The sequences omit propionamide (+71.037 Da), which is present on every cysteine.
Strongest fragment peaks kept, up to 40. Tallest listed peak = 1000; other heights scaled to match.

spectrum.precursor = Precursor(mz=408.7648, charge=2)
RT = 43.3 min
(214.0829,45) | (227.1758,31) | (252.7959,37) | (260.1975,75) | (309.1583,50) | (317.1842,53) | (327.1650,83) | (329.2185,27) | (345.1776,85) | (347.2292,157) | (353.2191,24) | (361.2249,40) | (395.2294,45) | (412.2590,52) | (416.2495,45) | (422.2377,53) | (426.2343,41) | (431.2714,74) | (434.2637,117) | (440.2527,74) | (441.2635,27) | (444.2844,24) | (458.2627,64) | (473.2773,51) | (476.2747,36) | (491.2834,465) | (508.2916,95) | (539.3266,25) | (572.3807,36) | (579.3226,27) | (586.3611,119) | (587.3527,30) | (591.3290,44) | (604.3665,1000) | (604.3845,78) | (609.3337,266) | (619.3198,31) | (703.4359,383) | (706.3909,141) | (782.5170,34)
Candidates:
1. LVLGSSLK (98%)
Modified residues: none | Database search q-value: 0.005 | Observed mass: 815.515 Da | Peptide ends: one end was not made by the enzyme | Order taken from the database: L7-K8
Fragment assignments: y2 (260.1975), y3 (347.2292), y4 (434.2637), y5 (491.2834), y6 (604.3665), y7 (703.4359), y3-18 (329.2185), y4-18 (416.2495), y5-18 (473.2773), y6-18 (586.3611), LGSS internal (345.1776)

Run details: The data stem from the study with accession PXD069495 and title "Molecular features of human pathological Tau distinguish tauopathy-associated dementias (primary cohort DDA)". The sample was prepared from Homo sapiens. The sample: material: cerebral cortex; clinical group: Alzheimer disease; extract: sarkosyl-insoluble fraction. Proteolytic enzyme: trypsin. The measurements were made on timsTOF Pro.